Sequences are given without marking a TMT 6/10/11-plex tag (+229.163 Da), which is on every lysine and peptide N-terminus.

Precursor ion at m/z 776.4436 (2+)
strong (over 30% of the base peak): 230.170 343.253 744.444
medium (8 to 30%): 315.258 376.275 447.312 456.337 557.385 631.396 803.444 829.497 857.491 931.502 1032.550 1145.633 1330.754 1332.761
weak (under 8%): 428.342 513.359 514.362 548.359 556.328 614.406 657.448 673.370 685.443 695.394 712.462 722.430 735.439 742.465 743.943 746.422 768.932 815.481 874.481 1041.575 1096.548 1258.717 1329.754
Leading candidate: LITGAGDM[Oxidation]TAK (confidence 99%)
Elemental formula: C61[13C]8H120N14[15N]2O21S
Intensity explained: 83%
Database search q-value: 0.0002
Taxon: Drosophila melanogaster
Precursor neutral mass: 1550.873 Da
Fragment matches: y1 376.275, y2 447.312, y3 548.359, y4 695.394, y9 1096.548, b1 343.253, b2 456.337, b3 557.385, b4 614.406, b5 685.443, b6 742.465, b7 857.491, y4-CH4SO 631.396, y5-CH4SO 746.422, y6-CH4SO 803.444, y7-CH4SO 874.481, y8-CH4SO 931.502, y9-CH4SO 1032.550, y10-CH4SO 1145.633, b9-CH4SO 1041.575, a1 315.258, a2 428.342, a5 657.448, a7 829.497, parent-CH4SO(2+) 744.444, whole tag 230.170

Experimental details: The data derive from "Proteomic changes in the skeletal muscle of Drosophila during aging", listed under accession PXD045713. Taxonomy: Drosophila melanogaster. Sample conditions: run type: fraction series; strain: w1118; material: thorax (skeletal muscle), male; mixed conditions: age 1 week and 8 weeks; fraction: 2. The protease used was trypsin. Mass spectrometer: Orbitrap Fusion. Fragmentation method: HCD.